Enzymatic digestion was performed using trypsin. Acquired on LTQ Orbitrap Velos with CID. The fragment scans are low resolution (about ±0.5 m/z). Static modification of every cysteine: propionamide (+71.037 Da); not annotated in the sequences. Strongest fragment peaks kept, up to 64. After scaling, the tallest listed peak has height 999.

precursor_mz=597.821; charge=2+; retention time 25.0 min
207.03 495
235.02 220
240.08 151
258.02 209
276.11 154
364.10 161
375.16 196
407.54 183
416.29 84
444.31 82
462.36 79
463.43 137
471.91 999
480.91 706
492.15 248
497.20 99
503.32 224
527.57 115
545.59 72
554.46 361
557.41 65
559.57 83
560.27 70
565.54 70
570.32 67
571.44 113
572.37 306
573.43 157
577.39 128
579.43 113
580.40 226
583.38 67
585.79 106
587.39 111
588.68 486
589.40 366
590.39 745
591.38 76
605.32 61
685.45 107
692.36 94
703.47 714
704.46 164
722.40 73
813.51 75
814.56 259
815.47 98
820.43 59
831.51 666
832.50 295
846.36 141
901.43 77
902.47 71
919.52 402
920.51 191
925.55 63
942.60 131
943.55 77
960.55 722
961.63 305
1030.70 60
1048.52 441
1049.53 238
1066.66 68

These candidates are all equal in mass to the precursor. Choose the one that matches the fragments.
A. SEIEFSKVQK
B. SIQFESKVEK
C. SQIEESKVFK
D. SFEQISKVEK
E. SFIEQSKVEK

D

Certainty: 99%
Annotated peaks:
  276.11 y2
  375.16 y3
  503.32 y4
  590.39 y5
  703.47 y6
  831.51 y7
  416.29 y7++
  960.55 y8
  480.91 y8++
  554.46 y9++
  235.02 b2
  364.10 b3
  492.15 b4
  605.32 b5
  692.36 b6
  820.43 b7
  919.52 b8
  1048.52 b9
  685.45 y6-H2O
  813.51 y7-H2O
  901.43 b8-H2O
  207.03 a2
  588.68 p-H2O++
  591.38 y5 13C
  704.46 y6 13C
  832.50 y7 13C
  920.51 b8 13C
  961.63 y8 13C
  1049.53 b9 13C